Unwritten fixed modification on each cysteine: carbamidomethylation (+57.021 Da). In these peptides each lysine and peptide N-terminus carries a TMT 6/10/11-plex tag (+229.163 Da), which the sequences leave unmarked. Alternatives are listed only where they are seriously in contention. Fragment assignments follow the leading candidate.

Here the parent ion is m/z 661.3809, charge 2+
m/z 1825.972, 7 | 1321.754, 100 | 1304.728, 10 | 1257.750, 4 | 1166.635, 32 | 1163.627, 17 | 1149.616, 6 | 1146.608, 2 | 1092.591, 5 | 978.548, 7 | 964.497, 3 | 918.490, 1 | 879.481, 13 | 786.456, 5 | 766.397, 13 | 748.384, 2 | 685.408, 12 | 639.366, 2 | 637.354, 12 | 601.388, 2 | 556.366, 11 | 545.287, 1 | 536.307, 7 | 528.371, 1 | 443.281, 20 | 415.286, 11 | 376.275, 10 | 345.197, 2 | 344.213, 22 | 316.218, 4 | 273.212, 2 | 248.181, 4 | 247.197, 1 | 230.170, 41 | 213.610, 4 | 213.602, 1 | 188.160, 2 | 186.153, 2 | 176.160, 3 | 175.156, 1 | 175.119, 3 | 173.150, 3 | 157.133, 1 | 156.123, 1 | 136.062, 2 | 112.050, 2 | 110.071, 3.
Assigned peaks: 376.275 (y1), 536.307 (y2), 637.354 (y3), 766.397 (y4), 879.481 (y5), 978.548 (y6), 344.213 (b1), 443.281 (b2), 556.366 (b3), 685.408 (b4), 786.456 (b5), 748.384 (y4-18), 316.218 (a1), 415.286 (a2), 528.371 (a3), 1321.754 (parent), 230.170 (whole tag)
Best hit: NVIETCK (near certain)
Modifications: only the fixed ones
Formula: C51[13C]8H102N12[15N]2O17S
Monoisotopic mass: 1320.7477 Da
Mass error: -0.4 ppm
Taxon: Homo sapiens
Observed mass: 1320.747 Da
Order taken from the database: none

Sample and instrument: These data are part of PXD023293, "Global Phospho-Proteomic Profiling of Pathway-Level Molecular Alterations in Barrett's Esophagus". The biological material was derived from Homo sapiens. Recorded for this sample: material: esophageal biopsy; multiplexed: Barrett's esophagus, paired adjacent normal and non-Barrett's control biopsies. Digest: trypsin. Instrument used: Q Exactive HF-X. The peak lists were processed by MaxQuant, which moves fragments of known charge to their 1+ m/z.